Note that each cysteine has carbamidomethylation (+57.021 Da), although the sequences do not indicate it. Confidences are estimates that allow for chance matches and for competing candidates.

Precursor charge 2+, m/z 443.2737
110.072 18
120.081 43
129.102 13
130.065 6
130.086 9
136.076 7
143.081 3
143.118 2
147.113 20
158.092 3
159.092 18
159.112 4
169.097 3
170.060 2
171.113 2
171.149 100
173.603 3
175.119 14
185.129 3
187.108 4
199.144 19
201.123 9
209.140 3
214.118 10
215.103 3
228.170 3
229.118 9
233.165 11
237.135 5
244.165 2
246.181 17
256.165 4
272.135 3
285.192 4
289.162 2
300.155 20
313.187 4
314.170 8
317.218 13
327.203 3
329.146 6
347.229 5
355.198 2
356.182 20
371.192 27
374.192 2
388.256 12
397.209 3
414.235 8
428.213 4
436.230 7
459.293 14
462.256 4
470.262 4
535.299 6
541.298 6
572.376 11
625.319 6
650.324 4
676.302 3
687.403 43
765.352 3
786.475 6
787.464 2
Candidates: {"VVDIAAAVK": 0.99}
Chemical formula: C40H72N10O12
Share of listed intensity explained: 61%
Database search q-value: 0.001
Species: Spodoptera frugiperda
Order taken from the database: none
Peak identities: [(171.149, "a2"), (687.403, "y7"), (371.192, "internal DIAA"), (147.113, "y1"), (300.155, "internal DIA"), (199.144, "b2"), (246.181, "y2"), (459.293, "y5"), (317.218, "y3"), (129.102, "y1-H2O"), (388.256, "y4"), (572.376, "y6"), (214.118, "internal AAA"), (201.123, "internal DI-CO"), (229.118, "internal DI"), (130.086, "y1-NH3"), (314.170, "b3"), (786.475, "y8"), (313.187, "internal AAAV"), (256.165, "internal IAA"), (187.108, "internal VD-CO"), (143.081, "internal AA"), (327.203, "internal IAAA"), (215.103, "internal VD"), (228.170, "y2-H2O"), (185.129, "internal IA"), (143.118, "internal AV-CO"), (171.113, "internal AV")]

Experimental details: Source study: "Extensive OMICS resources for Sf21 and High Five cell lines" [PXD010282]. The study's record names Spodoptera frugiperda and Trichoplusia ni. Experimental condition: strain: Sf21; material: cells; extract: tryptic peptides, high pH reversed-phase prefractionated; method: MaxQuant Andromeda peak list, HCD FTMS. Digestion enzyme: trypsin. Multiply charged fragments may be listed at their singly charged m/z, since the data were charge-deconvoluted.